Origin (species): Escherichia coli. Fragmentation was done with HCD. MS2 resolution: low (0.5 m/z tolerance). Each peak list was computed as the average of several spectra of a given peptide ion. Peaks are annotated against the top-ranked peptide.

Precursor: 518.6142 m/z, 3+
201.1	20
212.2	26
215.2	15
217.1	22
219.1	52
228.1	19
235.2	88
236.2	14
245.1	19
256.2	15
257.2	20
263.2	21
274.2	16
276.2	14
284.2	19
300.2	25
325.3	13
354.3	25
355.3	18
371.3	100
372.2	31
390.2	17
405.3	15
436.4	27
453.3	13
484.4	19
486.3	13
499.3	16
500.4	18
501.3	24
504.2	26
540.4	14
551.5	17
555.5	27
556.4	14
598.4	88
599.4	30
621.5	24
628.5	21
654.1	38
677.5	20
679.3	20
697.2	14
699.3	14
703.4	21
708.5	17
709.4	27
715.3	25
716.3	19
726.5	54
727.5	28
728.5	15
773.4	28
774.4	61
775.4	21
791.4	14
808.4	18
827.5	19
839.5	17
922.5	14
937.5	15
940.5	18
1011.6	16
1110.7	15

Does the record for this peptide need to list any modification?
No, there is none to report.

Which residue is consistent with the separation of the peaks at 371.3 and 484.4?
It works out to 113.1, which fits leucine or isoleucine (L/I) (residue mass 113.1).

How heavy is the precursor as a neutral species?
With 1.00728 as the proton mass, (m/z − 1.00728) × 3 = 1552.821 Da.

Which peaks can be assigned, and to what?
201.1 b2; 256.2 y2-H2O; 257.2 y2-NH3; 274.2 y2; 371.3 y3; 372.2 y3 M+1; 484.4 y4; 504.2 b5; 598.4 y5; 599.4 y5 M+1; 677.5 y12++; 709.4 y6-NH3; 715.3 b7; 726.5 y6; 727.5 y6 M+1; 839.5 y7

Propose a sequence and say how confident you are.
LSSTDPNLQNIPVR
Probability correct: 0.99

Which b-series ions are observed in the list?
b2, b5 and b7.

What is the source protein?
DNA polymerase I (polA, P00582), residues 669 to 682.